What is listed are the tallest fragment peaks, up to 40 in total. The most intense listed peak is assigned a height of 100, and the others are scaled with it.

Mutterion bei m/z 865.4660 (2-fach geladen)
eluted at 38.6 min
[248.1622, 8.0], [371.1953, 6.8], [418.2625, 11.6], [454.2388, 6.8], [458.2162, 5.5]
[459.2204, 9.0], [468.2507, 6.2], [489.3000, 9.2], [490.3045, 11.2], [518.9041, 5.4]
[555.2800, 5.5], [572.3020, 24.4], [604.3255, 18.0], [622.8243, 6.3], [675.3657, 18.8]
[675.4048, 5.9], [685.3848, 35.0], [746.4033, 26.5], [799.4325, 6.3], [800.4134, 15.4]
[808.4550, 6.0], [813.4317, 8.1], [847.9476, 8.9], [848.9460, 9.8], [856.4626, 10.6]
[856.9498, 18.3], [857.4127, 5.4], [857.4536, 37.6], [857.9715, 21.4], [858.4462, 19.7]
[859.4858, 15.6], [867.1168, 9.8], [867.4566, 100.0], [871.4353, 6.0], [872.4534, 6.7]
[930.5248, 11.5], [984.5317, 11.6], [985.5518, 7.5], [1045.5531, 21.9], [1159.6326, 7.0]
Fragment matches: 248.1622 (y2) | 418.2625 (y4) | 489.3000 (y5) | 604.3255 (y6) | 675.3657 (y7) | 746.4033 (y8) | 859.4858 (y9) | 930.5248 (y10) | 1045.5531 (y11) | 808.4550 (y16(2+)) | 459.2204 (b4) | 572.3020 (b5) | 685.3848 (b6) | 800.4134 (b7) | 871.4353 (b8) | 984.5317 (b9) | 799.4325 (y16-18(2+)) | 555.2800 (b5-17) | 856.4626 (parent-18(2+)) | 856.9498 (parent-17(2+))
First choice: NKSELIDAIAADAGITK [firm]
Modifications: none; Precursor mass error: -4.8 ppm; Matched intensity: 49%; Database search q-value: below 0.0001; Protein match: DNA-binding protein HU-beta (hupB, A0A1G5JGU9); Neutral mass: 1728.917 Da; Residues whose order the peaks leave open: K2-E4, G14-I15, T16-K17

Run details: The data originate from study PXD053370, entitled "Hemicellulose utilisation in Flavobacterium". The sample comes from Flavobacterium sp. F52. The sample: strain: DSM2064 (UW101); material: whole cells; medium: minimal A medium with glucose. Digestion: trypsin. Analysis was carried out on Orbitrap Fusion.